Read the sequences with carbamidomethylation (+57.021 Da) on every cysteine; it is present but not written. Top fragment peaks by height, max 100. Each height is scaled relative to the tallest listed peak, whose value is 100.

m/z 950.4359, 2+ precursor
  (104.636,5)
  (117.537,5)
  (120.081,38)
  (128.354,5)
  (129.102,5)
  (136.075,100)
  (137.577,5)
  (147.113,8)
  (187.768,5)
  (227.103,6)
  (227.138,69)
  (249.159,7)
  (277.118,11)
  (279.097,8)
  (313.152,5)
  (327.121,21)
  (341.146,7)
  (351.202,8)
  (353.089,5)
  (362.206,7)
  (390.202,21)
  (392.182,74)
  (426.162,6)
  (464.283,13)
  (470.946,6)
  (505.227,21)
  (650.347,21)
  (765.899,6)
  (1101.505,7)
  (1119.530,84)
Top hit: [+42.0106]-ALYDFEPENEGELGFK, confident, 99%
Modifications: acetylation on the N-terminus; Formula: C87H122N18O30; Calculated mass: 1898.8574 Da; Precursor error: -0.1 ppm; Cleavages seen: 8 of 15; Protein: Endophilin-A1 (SH3GL2, Q99962)
Explained peaks:
- 120.081: imm(F)
- 129.102: y(1)-H2O
- 136.075: imm(Y)
- 147.113: y(1)
- 227.103: internal-EP
- 227.138: b(2)
- 277.118: internal-FE
- 279.097: internal-YD
- 341.146: internal-PEN
- 351.202: y(3)
- 362.206: a(3)
- 390.202: b(3)
- 392.182: internal-LYD
- 426.162: internal-YDF
- 464.283: y(4)
- 505.227: b(4)
- 650.347: y(6)
- 1119.530: y(10)

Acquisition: Taxonomy: Homo sapiens. Digestion enzyme: trypsin. MS2 fragmentation method: HCD.